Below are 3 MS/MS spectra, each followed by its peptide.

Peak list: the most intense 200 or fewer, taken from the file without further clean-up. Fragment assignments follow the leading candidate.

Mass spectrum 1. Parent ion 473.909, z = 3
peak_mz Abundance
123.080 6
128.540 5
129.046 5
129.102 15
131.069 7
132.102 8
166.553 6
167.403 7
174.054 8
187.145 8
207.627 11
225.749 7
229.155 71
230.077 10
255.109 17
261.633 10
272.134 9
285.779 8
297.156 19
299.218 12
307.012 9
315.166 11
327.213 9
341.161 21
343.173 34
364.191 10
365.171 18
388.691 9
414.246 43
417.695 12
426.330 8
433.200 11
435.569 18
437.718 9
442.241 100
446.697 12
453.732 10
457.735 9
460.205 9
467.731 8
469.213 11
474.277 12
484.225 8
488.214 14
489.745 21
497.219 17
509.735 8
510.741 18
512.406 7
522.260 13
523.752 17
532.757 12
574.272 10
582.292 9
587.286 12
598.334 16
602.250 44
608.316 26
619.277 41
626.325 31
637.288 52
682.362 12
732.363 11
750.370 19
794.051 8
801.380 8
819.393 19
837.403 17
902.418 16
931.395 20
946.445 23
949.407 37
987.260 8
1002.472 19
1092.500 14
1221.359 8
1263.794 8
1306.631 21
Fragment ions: 132.10 (y1) | 229.16 (y2) | 255.11 (b2-NH3) | 272.13 (b2) | 327.21 (int RAV) | 343.17 (b3) | 414.25 (a4) | 435.57 (y12 3+) | 442.24 (b4) | 446.70 (b8 2+) | 488.21 (b9-H2O 2+) | 497.22 (b9 2+) | 587.29 (b11-H2O 2+) | 598.33 (a6) | 608.32 (b6-H2O) | 626.33 (b6) | 1092.50 (b10)
Peptide matches:
  DRAVPSLDTVVPL with a calcium ion in place of two protons (+37.947 Da) (unlocalised) (fairly confident, 90%)

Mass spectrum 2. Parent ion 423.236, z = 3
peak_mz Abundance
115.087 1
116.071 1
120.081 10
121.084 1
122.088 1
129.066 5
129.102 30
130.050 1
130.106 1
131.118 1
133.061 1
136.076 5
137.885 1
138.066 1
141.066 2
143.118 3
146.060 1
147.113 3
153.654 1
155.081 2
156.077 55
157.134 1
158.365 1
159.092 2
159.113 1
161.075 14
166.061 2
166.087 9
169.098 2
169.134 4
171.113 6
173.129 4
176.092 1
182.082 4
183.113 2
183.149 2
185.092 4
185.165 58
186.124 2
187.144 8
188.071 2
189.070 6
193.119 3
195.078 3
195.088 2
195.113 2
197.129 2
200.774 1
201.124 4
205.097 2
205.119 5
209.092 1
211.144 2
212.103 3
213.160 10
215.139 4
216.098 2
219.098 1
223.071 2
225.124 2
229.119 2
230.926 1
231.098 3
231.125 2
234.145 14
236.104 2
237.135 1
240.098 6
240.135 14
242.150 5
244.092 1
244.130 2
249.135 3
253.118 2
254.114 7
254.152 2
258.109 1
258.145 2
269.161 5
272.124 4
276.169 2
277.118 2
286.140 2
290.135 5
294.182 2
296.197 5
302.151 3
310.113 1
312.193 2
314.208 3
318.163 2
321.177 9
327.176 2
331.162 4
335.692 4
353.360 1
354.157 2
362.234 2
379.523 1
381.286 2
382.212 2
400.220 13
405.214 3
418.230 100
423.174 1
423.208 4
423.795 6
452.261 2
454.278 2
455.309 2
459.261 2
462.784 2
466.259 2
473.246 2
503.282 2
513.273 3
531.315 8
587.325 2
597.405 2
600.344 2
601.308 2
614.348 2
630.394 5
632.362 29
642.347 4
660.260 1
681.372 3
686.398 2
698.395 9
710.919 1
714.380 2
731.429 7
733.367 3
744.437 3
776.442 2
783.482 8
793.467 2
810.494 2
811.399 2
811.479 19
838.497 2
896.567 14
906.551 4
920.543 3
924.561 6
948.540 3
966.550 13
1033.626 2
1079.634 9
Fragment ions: 138.07 (y1-H2O) | 156.08 (y1) | 161.08 (a2) | 189.07 (b2) | 269.16 (y2) | 302.15 (b3) | 362.23 (y6 2+) | 454.28 (y4) | 531.32 (y9-H2O 2+) | 838.50 (y7) | 948.54 (y8-H2O) | 966.55 (y8) | 1079.63 (y9)
Peptide matches:
  GMIQDRIGKIH (confident, 99%)
Modified residues: none
Chemical formula: C54H94N18O15S
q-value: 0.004

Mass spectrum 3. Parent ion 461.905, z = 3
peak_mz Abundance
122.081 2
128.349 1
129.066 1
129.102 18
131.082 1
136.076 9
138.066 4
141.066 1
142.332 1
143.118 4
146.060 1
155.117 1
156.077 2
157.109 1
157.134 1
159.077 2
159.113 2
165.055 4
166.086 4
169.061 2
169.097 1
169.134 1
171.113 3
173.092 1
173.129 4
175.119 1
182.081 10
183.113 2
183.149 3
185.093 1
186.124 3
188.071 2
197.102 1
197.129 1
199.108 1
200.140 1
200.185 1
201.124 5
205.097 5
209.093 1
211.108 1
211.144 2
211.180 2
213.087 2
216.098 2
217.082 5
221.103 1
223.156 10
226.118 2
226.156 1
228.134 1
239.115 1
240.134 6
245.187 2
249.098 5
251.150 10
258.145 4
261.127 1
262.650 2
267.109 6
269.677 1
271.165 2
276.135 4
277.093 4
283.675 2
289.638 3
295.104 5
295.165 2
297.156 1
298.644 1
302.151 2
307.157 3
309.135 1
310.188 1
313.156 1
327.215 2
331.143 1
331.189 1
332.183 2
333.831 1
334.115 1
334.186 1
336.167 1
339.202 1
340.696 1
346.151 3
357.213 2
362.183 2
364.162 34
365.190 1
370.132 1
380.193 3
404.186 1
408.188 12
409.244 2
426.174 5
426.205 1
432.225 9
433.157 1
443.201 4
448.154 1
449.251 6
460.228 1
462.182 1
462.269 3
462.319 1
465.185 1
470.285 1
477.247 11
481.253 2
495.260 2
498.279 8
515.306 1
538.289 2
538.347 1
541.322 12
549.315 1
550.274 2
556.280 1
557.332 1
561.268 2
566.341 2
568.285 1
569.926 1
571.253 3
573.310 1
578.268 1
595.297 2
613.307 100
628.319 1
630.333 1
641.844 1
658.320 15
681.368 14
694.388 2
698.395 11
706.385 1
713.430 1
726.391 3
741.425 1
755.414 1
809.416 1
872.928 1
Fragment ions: 136.08 (Y immonium) | 143.12 (a2) | 171.11 (b2) | 182.08 (y1) | 295.17 (y2) | 298.64 (b6-NH3 2+) | 307.16 (b6 2+) | 310.19 (b3-NH3) | 327.22 (b3) | 346.15 (int PEH-H2O) | 362.18 (int EHI-H2O) | 364.16 (int PEH) | 380.19 (int EHI) | 432.23 (y3) | 443.20 (int RGND) | 470.29 (a5) | 477.25 (int IPEH) | 481.25 (b5-NH3) | 498.28 (b5) | 561.27 (y4) | 595.30 (b6-H2O) | 613.31 (b6) | 658.32 (y5) | 698.40 (a7) | 726.39 (b7)
Peptide matches:
  GLRGNDIPEHIY (confident, 99%)
Modified residues: none
Chemical formula: C61H94N18O19
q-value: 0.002

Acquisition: Species sampled: Caenorhabditis elegans. Digestion: chymotrypsin.